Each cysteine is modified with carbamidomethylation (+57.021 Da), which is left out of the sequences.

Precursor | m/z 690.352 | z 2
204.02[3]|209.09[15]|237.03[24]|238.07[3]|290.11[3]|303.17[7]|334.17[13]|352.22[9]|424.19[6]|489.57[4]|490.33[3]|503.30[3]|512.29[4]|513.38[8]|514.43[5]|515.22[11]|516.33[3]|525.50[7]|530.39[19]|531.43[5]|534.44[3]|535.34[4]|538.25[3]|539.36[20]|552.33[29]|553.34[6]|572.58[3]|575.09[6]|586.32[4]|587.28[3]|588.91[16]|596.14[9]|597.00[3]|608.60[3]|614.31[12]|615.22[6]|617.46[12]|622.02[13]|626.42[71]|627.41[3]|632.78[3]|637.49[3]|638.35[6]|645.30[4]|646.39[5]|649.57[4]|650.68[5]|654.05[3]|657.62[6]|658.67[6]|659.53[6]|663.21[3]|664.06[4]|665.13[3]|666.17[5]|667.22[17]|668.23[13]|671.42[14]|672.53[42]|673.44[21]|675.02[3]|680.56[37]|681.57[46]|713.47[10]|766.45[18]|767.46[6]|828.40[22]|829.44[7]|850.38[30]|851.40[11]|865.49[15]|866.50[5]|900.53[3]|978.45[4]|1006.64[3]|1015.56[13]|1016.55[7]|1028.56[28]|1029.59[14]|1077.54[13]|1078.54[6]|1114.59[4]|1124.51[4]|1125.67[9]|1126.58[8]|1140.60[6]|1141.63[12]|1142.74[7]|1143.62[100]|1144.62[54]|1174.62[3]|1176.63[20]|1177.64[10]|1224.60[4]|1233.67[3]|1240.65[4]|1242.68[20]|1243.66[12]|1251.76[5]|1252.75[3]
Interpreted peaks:
- a2, 209.09
- b2, 237.03
- y3, 303.17
- b3-18, 334.17
- b3, 352.22
- y5-17, 513.38
- b4, 515.22
- b4 M+1, 516.33
- y5, 530.39
- y5 M+1, 531.43
- b9^2+, 539.36
- a5, 586.32
- b10^2+, 588.91
- b5, 614.31
- b5 M+1, 615.22
- b11^2+, 617.46
- y11^2+, 622.02
- y6, 667.22
- p-18^2+, 681.57
- b6, 713.47
- y7, 766.45
- y7 M+1, 767.46
- b7, 850.38
- b7 M+1, 851.40
- y8, 865.49
- y8 M+1, 866.50
- b8, 978.45
- y9, 1028.56
- y9 M+1, 1029.59
- b9, 1077.54
- b9 M+1, 1078.54
- y10-18, 1125.67
- y10, 1143.62
- y10 M+1, 1144.62
- b10, 1176.63
- b10 M+1, 1177.64
- y11-18, 1224.60
- b11, 1233.67
- y11, 1242.68
- y11 M+1, 1243.66
Possible identities:
1) HVDYVVDQVVGK + a sodium ion in place of a proton (+21.982 Da) (site open), good
From protein: DNA topoisomerase 2-beta (TOP2B, Q02880)
Protein positions: 346-357
Neutral mass: 1378.689 Da

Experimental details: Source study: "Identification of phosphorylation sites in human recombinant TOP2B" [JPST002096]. The sample derives from Homo sapiens. The study asks how ERK1 and ERK2 regulate TOP2B during immediate early gene transcription. Recombinant deubiquitinated human TOP2B purified from HEK293 cells was phosphorylated in vitro by ERK1 or ERK2 forms, or given kinase storage buffer only, and the TOP2B gel band was analysed to map phosphorylation sites. Sample conditions: strain: HEK293 (protein source); material: recombinant deubiquitinated TOP2B protein, gel band; method: nano C18 LC-MS/MS, LTQ-Orbitrap Velos Pro, CID top-10. The digest was prepared with trypsin. For these spectra the fragmentation method was CID. Low-resolution MS/MS; allow 0.5 m/z on fragment masses.